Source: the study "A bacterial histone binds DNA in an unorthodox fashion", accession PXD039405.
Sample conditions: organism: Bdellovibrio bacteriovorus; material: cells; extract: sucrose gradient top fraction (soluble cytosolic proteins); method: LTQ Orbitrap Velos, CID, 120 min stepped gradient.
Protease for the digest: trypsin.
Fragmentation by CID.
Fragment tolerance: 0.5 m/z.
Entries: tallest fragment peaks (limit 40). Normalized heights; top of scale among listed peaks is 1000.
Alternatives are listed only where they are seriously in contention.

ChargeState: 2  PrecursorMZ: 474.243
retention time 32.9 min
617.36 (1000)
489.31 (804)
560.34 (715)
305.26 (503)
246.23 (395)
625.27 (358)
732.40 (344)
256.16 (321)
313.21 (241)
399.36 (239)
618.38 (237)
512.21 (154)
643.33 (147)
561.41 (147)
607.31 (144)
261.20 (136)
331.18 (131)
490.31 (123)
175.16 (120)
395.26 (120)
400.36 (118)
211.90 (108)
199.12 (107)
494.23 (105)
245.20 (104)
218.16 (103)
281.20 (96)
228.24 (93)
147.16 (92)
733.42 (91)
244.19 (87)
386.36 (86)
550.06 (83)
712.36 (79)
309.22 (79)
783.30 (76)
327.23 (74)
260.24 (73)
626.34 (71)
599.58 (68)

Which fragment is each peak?
y1 +K	147.16
y2 +A	218.16
y3 +S	305.26
y5 +AL	489.31
y5++	245.20
y6 +A	560.34
y7 +G	617.36
y7++	309.22
y8 +D	732.40
b4	331.18
b8	643.33
b4-H2O	313.21
b7-H2O	512.21
b8-H2O	625.27
b9-H2O	712.36
b10-H2O	783.30
y5 iso1	490.31
y6 iso1	561.41
y7 iso1	618.38
b8-H2O iso1	626.34
y8 iso1	733.42

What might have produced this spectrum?
GGTDGAALSAK (very high, 99%)